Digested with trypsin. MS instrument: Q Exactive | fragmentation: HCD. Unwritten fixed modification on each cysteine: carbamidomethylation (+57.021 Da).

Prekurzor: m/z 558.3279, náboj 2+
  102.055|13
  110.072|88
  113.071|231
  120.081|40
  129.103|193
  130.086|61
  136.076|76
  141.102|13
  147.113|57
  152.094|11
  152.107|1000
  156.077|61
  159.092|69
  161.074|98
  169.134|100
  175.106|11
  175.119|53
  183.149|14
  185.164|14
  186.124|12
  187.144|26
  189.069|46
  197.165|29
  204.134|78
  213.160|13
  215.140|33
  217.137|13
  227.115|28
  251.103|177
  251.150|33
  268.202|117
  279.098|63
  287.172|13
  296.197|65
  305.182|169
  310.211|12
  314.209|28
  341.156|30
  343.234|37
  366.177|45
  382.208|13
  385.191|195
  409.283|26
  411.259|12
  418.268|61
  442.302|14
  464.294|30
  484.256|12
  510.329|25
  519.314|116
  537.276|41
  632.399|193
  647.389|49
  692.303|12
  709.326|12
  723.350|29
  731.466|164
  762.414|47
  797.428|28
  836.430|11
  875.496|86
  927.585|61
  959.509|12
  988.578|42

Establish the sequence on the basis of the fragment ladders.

The precursor sits at m/z 558.3279 with charge 2+, so the neutral mass is 1114.641 Da.

Here is the y series, read from the C-terminus and starting from water plus a proton (19.018):
y1 147.113: +128.095 = K
y2 204.134: +57.021 = G
y3 305.182: +101.048 = T
y4 418.268: +113.086 = L/I
y5 519.314: +101.046 = T
y6 632.399: +113.085 = L/I
y7 731.466: +99.067 = V
y 927.585: +196.119 = a gap that could be P + V
Final y -> MH+: 188.06 = a gap that could be G + M, or S + T

b series read N-terminus first; origin at a proton (1.007):
b2 189.069: +188.062 = a gap that could be G + M, or S + T
b 385.191: +196.122 = a gap that could be P + V
b 484.256: +99.065 = V

Putting the steps together: (188.062 Da)(196.122 Da)VLTLTGK. This is not a full sequence. Read L as L or I.

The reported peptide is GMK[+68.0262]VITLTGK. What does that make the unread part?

188.062 = GM (calculated 188.062)
196.122 = K[+68.0262] (calculated 196.121)
Whole peptide: calculated 1114.642 Da, measured 1114.641.

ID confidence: very strong
Peak identities: 147.113 -> y(1) | 204.134 -> y(2) | 305.182 -> y(3) | 418.268 -> y(4) | 519.314 -> y(5) | 632.399 -> y(6) | 731.466 -> y(7) | 927.585 -> y(8) | 464.294 -> y(8)^2+ | 189.069 -> b(2) | 385.191 -> b(3) | 484.256 -> b(4) | 129.103 -> y(1)-H2O | 130.086 -> y(1)-NH3 | 186.124 -> y(2)-H2O | 287.172 -> y(3)-H2O | 161.074 -> a(2) | 296.197 -> int(VIT-H2O) | 314.209 -> int(VIT) | 409.283 -> int(K[+68.0262]VI) | 510.329 -> int(K[+68.0262]VIT)